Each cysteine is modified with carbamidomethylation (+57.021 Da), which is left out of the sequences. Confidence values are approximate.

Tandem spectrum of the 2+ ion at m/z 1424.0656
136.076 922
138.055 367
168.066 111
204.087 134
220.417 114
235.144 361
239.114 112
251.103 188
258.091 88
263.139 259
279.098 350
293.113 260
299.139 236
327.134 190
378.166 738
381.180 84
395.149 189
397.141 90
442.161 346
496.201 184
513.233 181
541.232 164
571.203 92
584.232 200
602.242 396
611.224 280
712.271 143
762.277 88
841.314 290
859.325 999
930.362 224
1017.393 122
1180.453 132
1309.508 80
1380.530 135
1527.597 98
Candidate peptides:
- VYDYYETDEAAFAEYSAPCHTDTE - confident
Mods: only the fixed ones
Elemental formula: C125H167N27O48S
Calculated monoisotopic mass: 2846.1178 Da
Error: -0.4 ppm
Backbone bonds with an ion: 12 of 23
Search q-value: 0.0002
Taxon: Equus caballus
Precursor neutral mass: 2846.117 Da
Annotation: imm. Y (136.076), a2 (235.144), int(HT) (239.114), int(YS) (251.103), int(PC) (258.091), b2 (263.139), int(YD) (279.098), int(YE) (293.113), int(YY-CO) (299.139), int(YY) (327.134), b3 (378.166), int(PCH) (395.149), int(YDY) (442.161), int(PCHT) (496.201), a4 (513.233), b4 (541.232), int(DYYE) (571.203), y5-H2O (584.232), y5 (602.242), int(PCHTD) (611.224), int(PCHTDT) (712.271), y6 (762.277), y7-H2O (841.314), y7 (859.325), y8 (930.362), y9 (1017.393), y10 (1180.453), y11 (1309.508), y12 (1380.530), y13 (1527.597)

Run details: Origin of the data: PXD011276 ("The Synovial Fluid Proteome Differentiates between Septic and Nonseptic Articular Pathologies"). Source organism: Equus caballus. Sample conditions: material: synovial fluid; health: osteochondrosis; extract: ProteoMiner low-abundance protein enrichment, on-bead tryptic digest. For digestion, trypsin was used. Which instrument? Q Exactive.